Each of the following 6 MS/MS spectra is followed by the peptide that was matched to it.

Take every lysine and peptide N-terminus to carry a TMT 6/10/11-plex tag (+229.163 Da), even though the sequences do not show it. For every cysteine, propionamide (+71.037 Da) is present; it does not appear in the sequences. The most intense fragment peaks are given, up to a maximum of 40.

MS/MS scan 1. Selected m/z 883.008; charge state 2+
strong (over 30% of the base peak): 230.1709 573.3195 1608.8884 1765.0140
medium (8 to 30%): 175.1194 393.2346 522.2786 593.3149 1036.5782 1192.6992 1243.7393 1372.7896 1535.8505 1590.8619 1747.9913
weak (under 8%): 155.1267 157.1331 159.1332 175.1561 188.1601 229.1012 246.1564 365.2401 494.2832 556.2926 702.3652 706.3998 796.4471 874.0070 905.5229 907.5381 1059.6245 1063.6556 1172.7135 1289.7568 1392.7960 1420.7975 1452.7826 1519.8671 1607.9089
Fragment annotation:
y1 +R	175.12
y2 +A	246.16
y5 +PMV	573.32
y6 +E	702.37
y7 +K	1059.62
y8 +L	1172.71
y9 +A	1243.74
y10 +E	1372.79
b1 +Y	393.23
b2 +E	522.28
b3 +A	593.31
b4 +L	706.40
b5 +K	1063.66
b6 +E	1192.70
b7 +P	1289.76
b8 +M	1420.80
b9 +V	1519.87
y5-17	556.29
a1	365.24
a2	494.28
a8	1392.80
p-18^2	874.01
p	1765.01
whole tag	230.17
Putative peptide: YEALKEPMVAR
Estimated probability: 99%
PTMs: only the fixed ones
Bond coverage: 10 of 10
Order not shown by the fragments: none

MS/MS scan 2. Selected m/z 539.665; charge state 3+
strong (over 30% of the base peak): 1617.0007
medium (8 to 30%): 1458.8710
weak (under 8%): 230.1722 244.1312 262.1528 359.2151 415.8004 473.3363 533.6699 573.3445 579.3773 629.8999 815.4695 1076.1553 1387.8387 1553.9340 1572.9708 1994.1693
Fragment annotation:
y2 +PK	473.34
y3^2 +K	415.80
y6^2 +PTE	579.38
y7^2 +T	629.90
b1 +E	359.22
p-18^3	533.67
p	1617.00
whole tag	230.17
Putative peptide: ETPTEKPK
Estimated probability: 90%
PTMs: only the fixed ones
Bond coverage: 4 of 7
Order not shown by the fragments: P3-E5, P7-K8

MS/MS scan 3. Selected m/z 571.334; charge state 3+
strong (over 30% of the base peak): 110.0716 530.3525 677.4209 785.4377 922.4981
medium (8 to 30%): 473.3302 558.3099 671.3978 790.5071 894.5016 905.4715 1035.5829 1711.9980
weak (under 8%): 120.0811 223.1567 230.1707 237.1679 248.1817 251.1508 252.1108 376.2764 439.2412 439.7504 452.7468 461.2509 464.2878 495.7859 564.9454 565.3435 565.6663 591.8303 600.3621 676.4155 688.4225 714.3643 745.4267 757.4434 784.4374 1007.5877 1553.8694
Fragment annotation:
y1 +K	376.28
y2 +P	473.33
y2^2	237.17
y3 +G	530.35
y4 +F	677.42
y5 +L	790.51
y6^2 +H	464.29
b3 +AQE	558.31
b4 +I	671.40
b5 +N	785.44
b6 +H	922.50
b7 +L	1035.58
b8^2 +F	591.83
b6-17	905.47
b6-18^2	452.75
a5	757.44
a6	894.50
a7	1007.59
p-17^3	565.67
p	1712.00
int. HL-28	223.16
int. HL	251.15
int. NH	252.11
immonium H	110.07
immonium F	120.08
whole tag	230.17
Putative peptide: AQEINHLFGPK
Estimated probability: 99%
PTMs: only the fixed ones
Bond coverage: 8 of 10
Order not shown by the fragments: A1-E3

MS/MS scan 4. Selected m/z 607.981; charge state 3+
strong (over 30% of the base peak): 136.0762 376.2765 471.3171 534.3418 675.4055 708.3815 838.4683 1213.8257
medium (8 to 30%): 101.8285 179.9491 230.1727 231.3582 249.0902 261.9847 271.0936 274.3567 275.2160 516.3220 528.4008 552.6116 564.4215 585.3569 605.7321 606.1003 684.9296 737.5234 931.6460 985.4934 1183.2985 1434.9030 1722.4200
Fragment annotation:
y1 +K	376.28
y3 +SA	534.34
y4 +C	708.38
b3 +IGA	471.32
b5 +FG	675.41
b6 +Y	838.47
b7 +M[Oxidation]	985.49
immonium Y	136.08
whole tag	230.17
Putative peptide: IGAFGYM[Oxidation]ECSAK
Estimated probability: 99%
PTMs: oxidation on M7
Bond coverage: 7 of 11
Order not shown by the fragments: I1-A3, F4-G5, S10-A11

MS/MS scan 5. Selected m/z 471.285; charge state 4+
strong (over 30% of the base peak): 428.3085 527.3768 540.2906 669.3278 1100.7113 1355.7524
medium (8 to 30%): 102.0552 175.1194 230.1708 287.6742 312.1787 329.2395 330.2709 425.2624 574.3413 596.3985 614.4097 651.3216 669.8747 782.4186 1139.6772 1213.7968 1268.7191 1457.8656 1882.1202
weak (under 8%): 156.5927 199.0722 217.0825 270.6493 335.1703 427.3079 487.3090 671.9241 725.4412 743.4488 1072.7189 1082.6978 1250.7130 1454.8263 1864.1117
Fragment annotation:
y1 +R	175.12
y2 +H	312.18
y2^2	156.59
y3 +L	425.26
y4 +D	540.29
y4^2	270.65
y5 +E	669.33
y5^2	335.17
y6 +L	782.42
y7 +K	1139.68
y8 +E	1268.72
y9 +S	1355.75
y10 +V	1454.83
b1 +V	329.24
b2 +V	428.31
b3 +V	527.38
b4 +S	614.41
b5 +E	743.45
b6 +K	1100.71
b7 +L	1213.80
b8^2 +E	671.92
b9 +D	1457.87
y5-18	651.32
y8-18	1250.71
b4-18	596.40
b5-18	725.44
b6-18	1082.70
a6	1072.72
p	1882.12
int. SE-18	199.07
int. SE	217.08
int. EK	487.31
int. SEK	574.34
immonium E	102.06
whole tag	230.17
Putative peptide: VVVSEKLEDLHR
Estimated probability: 99%
PTMs: only the fixed ones
Bond coverage: 11 of 11
Order not shown by the fragments: none

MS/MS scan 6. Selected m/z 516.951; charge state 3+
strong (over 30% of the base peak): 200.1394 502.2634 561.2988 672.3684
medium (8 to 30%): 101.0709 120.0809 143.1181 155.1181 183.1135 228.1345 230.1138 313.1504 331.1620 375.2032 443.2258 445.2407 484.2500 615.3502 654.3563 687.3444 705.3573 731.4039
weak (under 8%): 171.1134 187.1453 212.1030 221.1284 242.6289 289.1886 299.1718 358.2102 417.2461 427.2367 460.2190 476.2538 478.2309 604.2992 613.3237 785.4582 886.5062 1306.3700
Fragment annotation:
y5	561.30
y7 +GL	731.40
b4	705.36
b4-18	687.34
Putative peptide: DGM[Oxidation]RLGLSTTPR
Estimated probability: 90%
PTMs: oxidation on M3
Bond coverage: 3 of 11
Order not shown by the fragments: D1-R4, G6-L7, S8-R12

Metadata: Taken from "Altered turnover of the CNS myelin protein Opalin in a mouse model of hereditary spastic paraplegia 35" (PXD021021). In terms of species, the sample is from Mus musculus. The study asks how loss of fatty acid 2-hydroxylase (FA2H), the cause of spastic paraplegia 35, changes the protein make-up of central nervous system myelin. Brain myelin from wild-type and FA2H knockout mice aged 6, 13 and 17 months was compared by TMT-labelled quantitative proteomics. Digestion enzyme: trypsin. Spectra from LTQ Orbitrap Velos. Processing: isotope clusters collapsed and converted to charge 1; other peaks left as measured.